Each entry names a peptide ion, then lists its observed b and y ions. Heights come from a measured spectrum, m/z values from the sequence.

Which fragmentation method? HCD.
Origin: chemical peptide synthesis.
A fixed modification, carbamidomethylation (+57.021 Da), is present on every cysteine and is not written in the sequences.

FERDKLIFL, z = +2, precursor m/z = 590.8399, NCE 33
132.102	900 y1
277.118	400 b2
279.170	9999 y2
338.674	500 b5^2+
392.254	200 y3
395.216	4099 b6^2+
433.219	700 b3
451.758	3899 b7^2+
452.784	100 y7^2+
525.293	1700 b8^2+
548.246	1700 b4
676.341	4099 b5
789.425	8100 b6
902.509	8197 b7
904.561	200 y7
1033.604	100 y8
1049.578	500 b8

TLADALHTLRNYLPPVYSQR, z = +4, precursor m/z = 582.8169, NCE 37
175.119	1800 y1
215.139	3601 b2
286.176	200 b3
303.178	400 y2
375.201	1700 y6^2+
390.210	2199 y3
401.203	300 b4
423.727	5400 y7^2+
457.246	600 b12^3+
472.240	300 b5
494.940	200 b13^3+
546.812	500 b10^2+
553.273	8300 y4
581.981	200 y14^3+
585.324	300 b6
603.833	2800 b11^2+
652.341	3100 y5
685.365	4799 b12^2+
705.376	200 y18^3+
722.383	300 b7
741.907	2099 b13^2+
749.394	9999 y6
753.415	500 y12^2+
790.433	200 b14^2+
803.939	1800 y13^2+
823.431	200 b8
846.447	9198 y7
872.468	2300 y14^2+
929.010	600 y15^2+
959.531	400 y8
964.529	500 y16^2+
1022.042	200 y17^2+
1057.561	200 y18^2+
1206.659	200 b11
1369.722	200 b12
1482.806	200 b13

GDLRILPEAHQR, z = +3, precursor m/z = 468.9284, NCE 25
175.119	909 y1
220.622	3636 y3^2+
256.140	8181 y4^2+
303.178	2727 y2
334.708	1818 b6^2+
369.188	9999 y6^2+
383.235	3636 b7^2+
440.236	6363 y3
442.241	1818 b4
447.756	1818 b8^2+
511.274	6363 y4
551.804	909 b10^2+
555.325	4545 b5
616.865	909 y10^2+
640.316	3636 y5
668.409	9090 b6
737.369	8181 y6
894.504	4545 b8
965.541	1818 b9

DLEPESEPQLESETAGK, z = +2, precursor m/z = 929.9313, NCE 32
147.113	200 y1
204.134	1200 y2
229.118	4099 b2
275.171	800 y3
358.161	700 b3
376.219	1100 y4
455.214	200 b4
505.262	500 y5
530.269	1500 y10^2+
584.256	200 b5
592.294	2099 y6
671.288	200 b6
721.336	1700 y7
751.354	5200 y14^2+
800.331	400 b7
834.420	1200 y8
962.479	400 y9
1059.532	9999 y10
1188.574	800 y11
1275.606	2300 y12
1404.649	500 y13
1501.702	2500 y14

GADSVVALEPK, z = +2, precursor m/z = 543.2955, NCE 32
129.066	3401 b2
147.113	600 y1
244.093	2199 b3
244.166	9999 y2
331.125	1700 b4
373.208	1200 y3
430.193	900 b5
486.292	1300 y4
529.262	200 b6
557.329	4299 y5
600.299	100 b7
656.398	9301 y6
755.466	1700 y7
842.498	1400 y8
957.525	1300 y9

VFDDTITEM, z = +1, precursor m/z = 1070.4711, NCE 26
247.144	1300 b2
279.101	300 y2
362.171	1200 b3
380.149	1700 y3
477.198	4299 b4
493.233	1100 y4
578.246	9999 b5
594.280	800 y5
691.330	7499 b6
792.377	3601 b7
921.420	3601 b8

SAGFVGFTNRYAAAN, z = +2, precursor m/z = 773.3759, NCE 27
133.061	1500 y1
159.076	1000 b2
204.098	1200 y2
216.098	2400 b3
275.135	700 y3
346.172	400 y4
363.166	5200 b4
462.235	2300 b5
509.235	200 y5
519.256	800 b6
592.296	300 y11^2+
600.793	300 b11^2+
636.312	1000 b12^2+
665.337	300 y6
666.325	400 b7
671.831	1000 b13^2+
707.349	500 b14^2+
779.379	1000 y7
880.427	2800 y8
881.415	1300 b9
1027.496	1800 y9
1037.516	600 b10
1084.517	9999 y10
1183.585	3701 y11
1200.580	600 b11
1271.617	1600 b12
1330.654	200 y12
1342.654	900 b13
1387.675	400 y13
1413.691	300 b14

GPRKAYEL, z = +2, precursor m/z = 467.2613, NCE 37
132.102	7099 y1
155.081	700 b2
255.661	1800 b5^2+
261.145	600 y2
311.183	5000 b3
312.174	300 y5^2+
337.193	3200 b6^2+
401.714	2099 b7^2+
439.278	4299 b4
510.315	9999 b5
623.340	400 y5
673.378	7201 b6
779.441	600 y6
802.421	5297 b7

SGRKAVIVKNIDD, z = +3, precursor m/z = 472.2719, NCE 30
134.045	9481 y1
215.132	309 b4^2+
249.072	7317 y2
250.651	3092 b5^2+
300.185	9999 b6^2+
301.162	618 b3
352.185	412 y6^2+
356.727	7317 b7^2+
362.156	206 y3
406.261	2164 b8^2+
408.727	721 y7^2+
429.257	2886 b4
470.309	2886 b9^2+
476.199	825 y4
500.294	5153 b5
527.330	8555 b10^2+
583.872	5666 b11^2+
599.362	9793 b6
604.294	7216 y5
641.385	6492 b12^2+
664.388	206 y12^2+
703.362	9893 y6
712.446	2783 b7
811.515	2370 b8
816.446	3915 y7
915.515	309 y8
939.610	618 b9